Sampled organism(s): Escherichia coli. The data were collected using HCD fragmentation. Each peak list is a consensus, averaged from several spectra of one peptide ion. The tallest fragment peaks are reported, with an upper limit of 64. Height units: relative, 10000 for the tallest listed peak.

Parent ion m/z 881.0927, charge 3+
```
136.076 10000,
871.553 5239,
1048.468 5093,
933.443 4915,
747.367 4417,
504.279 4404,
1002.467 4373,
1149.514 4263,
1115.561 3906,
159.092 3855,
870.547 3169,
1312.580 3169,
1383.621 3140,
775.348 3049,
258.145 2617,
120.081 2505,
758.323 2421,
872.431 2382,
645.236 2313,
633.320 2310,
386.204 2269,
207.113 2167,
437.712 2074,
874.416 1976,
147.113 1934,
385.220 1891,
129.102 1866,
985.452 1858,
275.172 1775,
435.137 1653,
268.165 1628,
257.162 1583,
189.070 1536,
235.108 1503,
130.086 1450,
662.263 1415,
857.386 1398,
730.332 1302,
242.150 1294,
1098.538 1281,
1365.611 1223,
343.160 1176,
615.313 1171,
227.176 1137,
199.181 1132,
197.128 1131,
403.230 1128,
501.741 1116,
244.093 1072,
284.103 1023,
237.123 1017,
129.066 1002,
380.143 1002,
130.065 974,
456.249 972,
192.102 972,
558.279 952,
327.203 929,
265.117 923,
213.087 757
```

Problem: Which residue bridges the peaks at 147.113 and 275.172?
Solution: Delta = 128.059; match: glutamine (Q) (residue mass 128.059).

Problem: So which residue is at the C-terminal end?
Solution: K (lysine).

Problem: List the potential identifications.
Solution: MGM(+15.99)ELNLVQLIAYTDWNETQQK
Confidence in the match: 90%
Other candidates: M(+15.99)GMELNLVQLIAYTDWNETQQK, 5%
These differ only in where the modification sits.

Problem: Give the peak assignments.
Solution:
129.10	y1-H2O
130.09	y1-NH3
136.08	imm(Y)
147.11	y1
159.09	imm(W)
189.07	b2
199.18	internal-LI-CO
207.11	internal-AY-CO
227.18	internal-LI
235.11	internal-AY
237.12	internal-YT-CO
242.15	internal-QL
244.09	internal-NE
257.16	y2-H2O
258.15	y2-NH3
265.12	internal-YT
275.17	y2
327.20	internal-NLV
380.14	internal-YTD
385.22	y3-H2O
386.20	y3-NH3
403.23	y3
504.28	y4
615.31	y5-H2O
633.32	y5
730.33	y6-NH3
747.37	y6
933.44	y7
1048.47	y8
1149.51	y9
1312.58	y10
1365.61	y11-H2O
1383.62	y11

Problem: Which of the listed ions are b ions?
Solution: b2.

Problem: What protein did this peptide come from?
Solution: Glycerophosphodiester phosphodiesterase, periplasmic (glpQ, P09394), residues 226 to 247.

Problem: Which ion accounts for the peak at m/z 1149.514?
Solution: m/z 1149.514, ion y9, the last 9 residues (TDWNETQQK), charge 1+.

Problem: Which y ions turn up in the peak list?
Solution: y1, y2, y3, y4, y5, y6, y7, y8, y9, y10 and y11.